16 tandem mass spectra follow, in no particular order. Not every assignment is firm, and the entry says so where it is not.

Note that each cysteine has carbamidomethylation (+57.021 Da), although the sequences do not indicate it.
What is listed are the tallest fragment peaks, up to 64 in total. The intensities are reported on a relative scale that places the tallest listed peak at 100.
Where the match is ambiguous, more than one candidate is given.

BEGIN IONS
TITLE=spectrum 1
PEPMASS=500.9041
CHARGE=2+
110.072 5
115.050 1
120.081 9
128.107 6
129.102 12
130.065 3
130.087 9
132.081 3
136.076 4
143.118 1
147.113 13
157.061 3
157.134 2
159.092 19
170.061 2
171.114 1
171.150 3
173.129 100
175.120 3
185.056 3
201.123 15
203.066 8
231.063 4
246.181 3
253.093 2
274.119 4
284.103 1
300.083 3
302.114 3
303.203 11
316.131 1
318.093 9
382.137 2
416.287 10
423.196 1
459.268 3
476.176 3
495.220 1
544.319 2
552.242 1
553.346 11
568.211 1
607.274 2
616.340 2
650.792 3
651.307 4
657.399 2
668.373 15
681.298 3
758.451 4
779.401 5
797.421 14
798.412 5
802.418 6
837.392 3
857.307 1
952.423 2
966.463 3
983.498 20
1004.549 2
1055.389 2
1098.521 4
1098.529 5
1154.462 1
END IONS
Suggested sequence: no peptide assigned

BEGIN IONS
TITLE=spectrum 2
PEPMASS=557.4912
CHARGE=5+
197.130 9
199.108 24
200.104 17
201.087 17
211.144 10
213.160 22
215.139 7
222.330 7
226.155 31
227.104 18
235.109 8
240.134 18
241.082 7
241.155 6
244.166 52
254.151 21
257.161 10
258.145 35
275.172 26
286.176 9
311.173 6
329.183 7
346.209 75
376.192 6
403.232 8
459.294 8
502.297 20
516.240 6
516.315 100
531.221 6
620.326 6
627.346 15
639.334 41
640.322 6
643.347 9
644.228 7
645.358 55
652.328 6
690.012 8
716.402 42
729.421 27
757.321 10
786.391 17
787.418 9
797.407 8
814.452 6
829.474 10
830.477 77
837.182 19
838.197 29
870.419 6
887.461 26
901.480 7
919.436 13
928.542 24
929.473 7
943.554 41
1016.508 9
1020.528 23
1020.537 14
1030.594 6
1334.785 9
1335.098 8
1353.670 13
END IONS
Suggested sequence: no reliable match

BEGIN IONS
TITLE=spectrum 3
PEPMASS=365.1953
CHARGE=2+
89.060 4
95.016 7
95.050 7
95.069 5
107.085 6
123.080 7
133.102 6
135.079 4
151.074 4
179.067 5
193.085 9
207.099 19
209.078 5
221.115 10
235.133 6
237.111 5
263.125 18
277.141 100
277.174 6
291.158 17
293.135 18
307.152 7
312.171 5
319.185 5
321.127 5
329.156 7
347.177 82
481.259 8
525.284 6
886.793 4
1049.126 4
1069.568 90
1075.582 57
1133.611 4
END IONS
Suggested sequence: no reliable match

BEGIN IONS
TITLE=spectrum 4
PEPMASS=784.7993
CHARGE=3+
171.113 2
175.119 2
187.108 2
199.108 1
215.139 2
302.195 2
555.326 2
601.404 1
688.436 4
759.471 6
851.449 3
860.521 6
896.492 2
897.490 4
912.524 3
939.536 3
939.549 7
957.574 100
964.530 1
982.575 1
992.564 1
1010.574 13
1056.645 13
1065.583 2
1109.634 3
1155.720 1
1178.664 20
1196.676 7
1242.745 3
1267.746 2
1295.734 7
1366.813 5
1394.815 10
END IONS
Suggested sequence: none found

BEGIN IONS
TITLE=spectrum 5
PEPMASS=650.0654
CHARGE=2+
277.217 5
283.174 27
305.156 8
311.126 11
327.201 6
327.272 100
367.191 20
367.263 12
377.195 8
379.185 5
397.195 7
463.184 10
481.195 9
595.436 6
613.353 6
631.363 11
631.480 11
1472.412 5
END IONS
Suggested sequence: no reliable match

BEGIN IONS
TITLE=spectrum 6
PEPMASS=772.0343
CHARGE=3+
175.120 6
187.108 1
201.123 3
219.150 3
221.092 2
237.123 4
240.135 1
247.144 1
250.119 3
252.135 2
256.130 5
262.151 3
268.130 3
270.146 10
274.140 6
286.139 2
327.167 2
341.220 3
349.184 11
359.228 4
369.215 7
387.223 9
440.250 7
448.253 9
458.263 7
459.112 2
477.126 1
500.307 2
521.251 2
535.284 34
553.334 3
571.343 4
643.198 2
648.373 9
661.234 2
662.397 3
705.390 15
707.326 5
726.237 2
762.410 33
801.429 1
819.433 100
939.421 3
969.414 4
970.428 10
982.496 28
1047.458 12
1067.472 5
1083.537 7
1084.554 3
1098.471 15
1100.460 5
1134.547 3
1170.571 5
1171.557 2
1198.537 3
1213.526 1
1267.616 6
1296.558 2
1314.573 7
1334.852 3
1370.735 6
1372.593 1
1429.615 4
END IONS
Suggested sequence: unidentified

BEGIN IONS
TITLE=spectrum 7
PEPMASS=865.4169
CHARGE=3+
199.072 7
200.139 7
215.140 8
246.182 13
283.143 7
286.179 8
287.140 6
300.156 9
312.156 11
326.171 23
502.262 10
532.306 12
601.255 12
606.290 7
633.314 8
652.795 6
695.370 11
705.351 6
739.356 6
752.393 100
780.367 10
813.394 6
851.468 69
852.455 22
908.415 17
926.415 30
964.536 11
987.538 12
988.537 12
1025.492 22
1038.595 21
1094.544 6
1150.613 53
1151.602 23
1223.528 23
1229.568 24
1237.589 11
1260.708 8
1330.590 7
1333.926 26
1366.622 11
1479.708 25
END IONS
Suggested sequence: AAESDEELAAKLESELQFEEEVK (probable)
Peak labels:
y12 1479.708
y7 908.415
y2 246.182
y11 1366.622
y10 1237.589
y8-H2O++ 502.262
y6 780.367
y5 633.314
b12-NH3++ 606.290

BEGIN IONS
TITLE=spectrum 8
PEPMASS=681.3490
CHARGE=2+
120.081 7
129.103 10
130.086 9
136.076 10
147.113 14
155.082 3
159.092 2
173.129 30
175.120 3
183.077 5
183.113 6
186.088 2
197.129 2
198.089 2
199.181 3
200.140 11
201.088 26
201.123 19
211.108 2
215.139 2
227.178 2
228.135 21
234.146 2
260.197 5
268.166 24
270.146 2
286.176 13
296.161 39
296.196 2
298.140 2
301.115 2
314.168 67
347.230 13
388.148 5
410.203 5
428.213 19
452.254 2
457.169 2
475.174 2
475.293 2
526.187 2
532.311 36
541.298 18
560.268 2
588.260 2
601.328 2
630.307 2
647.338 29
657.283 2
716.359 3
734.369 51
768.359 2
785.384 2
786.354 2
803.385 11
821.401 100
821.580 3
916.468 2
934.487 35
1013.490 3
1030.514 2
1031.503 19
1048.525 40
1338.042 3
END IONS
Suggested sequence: not identified

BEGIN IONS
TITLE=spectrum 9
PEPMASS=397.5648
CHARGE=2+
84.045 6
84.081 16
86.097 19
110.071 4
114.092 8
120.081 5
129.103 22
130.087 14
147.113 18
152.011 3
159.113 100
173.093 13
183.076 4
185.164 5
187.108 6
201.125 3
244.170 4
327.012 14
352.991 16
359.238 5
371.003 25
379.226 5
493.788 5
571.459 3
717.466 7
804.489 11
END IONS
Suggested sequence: unknown

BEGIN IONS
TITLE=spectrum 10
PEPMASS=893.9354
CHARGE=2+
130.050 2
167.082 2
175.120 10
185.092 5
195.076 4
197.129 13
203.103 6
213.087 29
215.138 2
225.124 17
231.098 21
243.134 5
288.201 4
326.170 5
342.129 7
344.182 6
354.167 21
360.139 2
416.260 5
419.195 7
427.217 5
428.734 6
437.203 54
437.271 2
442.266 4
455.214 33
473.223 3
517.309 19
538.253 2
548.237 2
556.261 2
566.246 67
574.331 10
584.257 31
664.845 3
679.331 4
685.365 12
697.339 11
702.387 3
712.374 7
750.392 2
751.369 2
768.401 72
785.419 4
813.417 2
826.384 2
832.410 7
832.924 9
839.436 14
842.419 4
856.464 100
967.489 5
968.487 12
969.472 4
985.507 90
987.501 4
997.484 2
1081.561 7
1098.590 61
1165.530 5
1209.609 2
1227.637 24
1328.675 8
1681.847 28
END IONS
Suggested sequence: unidentified

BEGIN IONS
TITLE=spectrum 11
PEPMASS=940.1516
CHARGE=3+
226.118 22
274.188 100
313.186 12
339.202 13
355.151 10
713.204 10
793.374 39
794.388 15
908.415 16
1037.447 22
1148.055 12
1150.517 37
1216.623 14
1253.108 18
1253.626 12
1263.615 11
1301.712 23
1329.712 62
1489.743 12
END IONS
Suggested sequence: unknown

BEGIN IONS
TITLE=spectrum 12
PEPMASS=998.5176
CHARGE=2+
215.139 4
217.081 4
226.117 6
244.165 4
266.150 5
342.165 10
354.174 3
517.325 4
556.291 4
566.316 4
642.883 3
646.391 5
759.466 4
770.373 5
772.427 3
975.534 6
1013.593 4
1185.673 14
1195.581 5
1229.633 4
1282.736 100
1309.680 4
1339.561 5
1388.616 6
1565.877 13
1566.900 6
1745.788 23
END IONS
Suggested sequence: unidentified

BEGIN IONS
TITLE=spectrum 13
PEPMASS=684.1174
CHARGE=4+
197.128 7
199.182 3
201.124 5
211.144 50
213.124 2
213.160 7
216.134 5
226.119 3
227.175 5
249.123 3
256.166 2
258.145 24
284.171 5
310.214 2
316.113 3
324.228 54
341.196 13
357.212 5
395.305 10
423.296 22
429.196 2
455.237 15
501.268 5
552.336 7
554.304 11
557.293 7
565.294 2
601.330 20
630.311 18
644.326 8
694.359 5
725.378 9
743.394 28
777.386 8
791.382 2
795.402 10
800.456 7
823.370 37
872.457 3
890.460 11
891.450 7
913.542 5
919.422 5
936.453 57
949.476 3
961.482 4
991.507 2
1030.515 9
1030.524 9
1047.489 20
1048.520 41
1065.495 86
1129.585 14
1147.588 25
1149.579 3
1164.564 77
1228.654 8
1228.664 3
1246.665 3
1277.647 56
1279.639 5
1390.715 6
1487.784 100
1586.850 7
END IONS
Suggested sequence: no peptide assigned

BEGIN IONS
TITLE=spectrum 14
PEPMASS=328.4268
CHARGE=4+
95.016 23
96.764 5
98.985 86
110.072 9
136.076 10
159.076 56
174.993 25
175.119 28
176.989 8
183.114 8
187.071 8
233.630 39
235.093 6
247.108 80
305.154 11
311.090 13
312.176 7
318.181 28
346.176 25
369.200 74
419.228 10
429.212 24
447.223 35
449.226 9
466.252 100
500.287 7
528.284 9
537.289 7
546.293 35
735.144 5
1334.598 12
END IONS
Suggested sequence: none found

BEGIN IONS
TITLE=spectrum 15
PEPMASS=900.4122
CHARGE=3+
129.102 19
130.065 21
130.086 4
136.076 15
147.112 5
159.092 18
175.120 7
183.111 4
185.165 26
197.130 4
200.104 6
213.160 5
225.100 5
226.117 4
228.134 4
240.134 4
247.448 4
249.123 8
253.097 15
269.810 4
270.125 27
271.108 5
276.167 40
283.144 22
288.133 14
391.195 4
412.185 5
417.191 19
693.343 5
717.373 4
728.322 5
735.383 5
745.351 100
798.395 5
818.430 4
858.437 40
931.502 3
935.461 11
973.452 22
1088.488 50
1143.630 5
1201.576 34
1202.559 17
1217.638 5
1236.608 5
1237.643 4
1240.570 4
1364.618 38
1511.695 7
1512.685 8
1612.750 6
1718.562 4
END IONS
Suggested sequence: no peptide assigned

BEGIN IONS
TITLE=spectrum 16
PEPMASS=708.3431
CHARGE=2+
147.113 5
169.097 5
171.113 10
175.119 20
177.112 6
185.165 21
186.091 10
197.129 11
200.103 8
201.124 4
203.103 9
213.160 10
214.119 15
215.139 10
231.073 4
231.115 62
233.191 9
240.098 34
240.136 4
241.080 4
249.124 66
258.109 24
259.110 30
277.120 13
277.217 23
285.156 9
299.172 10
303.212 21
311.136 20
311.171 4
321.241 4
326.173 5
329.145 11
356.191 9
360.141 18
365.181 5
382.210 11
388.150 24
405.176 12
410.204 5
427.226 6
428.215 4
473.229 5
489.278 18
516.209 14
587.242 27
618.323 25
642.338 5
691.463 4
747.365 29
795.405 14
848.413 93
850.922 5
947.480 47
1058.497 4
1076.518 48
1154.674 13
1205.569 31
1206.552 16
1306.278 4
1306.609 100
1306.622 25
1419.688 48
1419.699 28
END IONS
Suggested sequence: no confident match

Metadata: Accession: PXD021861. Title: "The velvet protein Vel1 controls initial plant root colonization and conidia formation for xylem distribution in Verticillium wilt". Source organism: Verticillium dahliae JR2. The study characterises the four velvet proteins of the plant-pathogenic fungus Verticillium dahliae (Vel1, Vel2, Vel3, Vos1) in development, secondary metabolism and tomato infection. For the proteomics part, GFP-tagged velvet proteins were affinity-purified from vegetative mycelium with GFP-Trap beads and compared with free GFP and wild-type controls to find interaction partners. The peptides come from proteins digested with trypsin. Measurements were performed with Q Exactive HF as the instrument. Fragment m/z values are singly charged equivalents where a charge could be assigned, and as recorded otherwise.